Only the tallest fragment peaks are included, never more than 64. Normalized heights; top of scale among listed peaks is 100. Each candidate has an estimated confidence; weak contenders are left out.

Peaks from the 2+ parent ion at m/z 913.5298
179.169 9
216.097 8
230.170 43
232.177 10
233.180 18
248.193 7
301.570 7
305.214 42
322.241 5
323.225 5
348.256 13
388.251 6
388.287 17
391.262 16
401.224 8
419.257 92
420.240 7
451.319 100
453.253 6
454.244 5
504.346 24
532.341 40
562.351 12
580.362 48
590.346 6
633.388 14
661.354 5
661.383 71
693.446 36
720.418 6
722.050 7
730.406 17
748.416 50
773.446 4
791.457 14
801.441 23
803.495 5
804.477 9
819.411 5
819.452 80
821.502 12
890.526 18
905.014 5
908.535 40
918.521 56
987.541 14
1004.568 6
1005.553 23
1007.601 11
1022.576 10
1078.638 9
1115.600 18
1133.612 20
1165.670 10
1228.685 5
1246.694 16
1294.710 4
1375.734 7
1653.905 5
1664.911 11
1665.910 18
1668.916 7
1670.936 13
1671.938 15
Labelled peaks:
451.32,y1
580.36,y2
693.45,y3
821.50,y4
908.54,y5
1007.60,y6
1078.64,y7
1165.67,y8
1294.71,y9
419.26,b1
532.34,b2
661.38,b3
748.42,b4
819.45,b5
918.52,b6
1005.55,b7
1133.61,b8
1246.69,b9
1375.73,b10
562.35,y2-H2O
803.50,y4-H2O
804.48,y4-NH3
890.53,y5-H2O
730.41,b4-H2O
801.44,b5-H2O
987.54,b7-H2O
1115.60,b8-H2O
1228.69,b9-H2O
391.26,a1
504.35,a2
633.39,a3
720.42,a4
791.46,a5
905.01,prec-NH3 2+
216.10,int. SQ
305.21,cleaved tag
Proposed peptide: (tmtpro)-NLESAVSQIEK(tmtpro) - confident
PTMs: a TMTpro tag on the N-terminus and a TMTpro tag on K11; Mass error: +0.5 ppm; Bond coverage: 10 of 10; Protein: Rho-associated protein kinase 1 (Rock1, Q63644); Protein's organism: Rattus norvegicus; Precursor neutral mass: 1825.045 Da; Order not fixed by the main ion series: none

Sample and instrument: Species of origin: Rattus norvegicus. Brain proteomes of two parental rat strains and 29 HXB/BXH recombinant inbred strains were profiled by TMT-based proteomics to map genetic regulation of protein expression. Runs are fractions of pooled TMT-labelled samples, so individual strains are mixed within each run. Experimental condition: material: whole brain. The proteins underwent trypsin digestion. How were the spectra acquired? On Orbitrap Fusion, using HCD.